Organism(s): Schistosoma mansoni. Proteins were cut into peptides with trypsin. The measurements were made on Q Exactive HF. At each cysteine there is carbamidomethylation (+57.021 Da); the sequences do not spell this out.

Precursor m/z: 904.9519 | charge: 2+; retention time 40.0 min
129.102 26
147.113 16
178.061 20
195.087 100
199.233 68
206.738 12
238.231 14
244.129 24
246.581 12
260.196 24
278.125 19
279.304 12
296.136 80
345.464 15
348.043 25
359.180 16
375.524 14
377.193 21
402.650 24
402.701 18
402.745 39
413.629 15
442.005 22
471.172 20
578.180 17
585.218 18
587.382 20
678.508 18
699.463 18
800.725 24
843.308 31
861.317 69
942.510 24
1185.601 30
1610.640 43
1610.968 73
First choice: GHTVTQENPEEDVLLK [probable]
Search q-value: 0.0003
From protein: 40S ribosomal protein S8 (A0A5K4FBY9)
Taxon: Schistosoma mansoni
Fragment assignments: 129.10 [y1-H2O]; 147.11 [y1]; 195.09 [b2]; 260.20 [y2]; 278.13 [b3-H2O]; 296.14 [b3]; 377.19 [b4-H2O]; 471.17 [internal PEED]; 587.38 [y5]; 942.51 [y8]; 1185.60 [y10]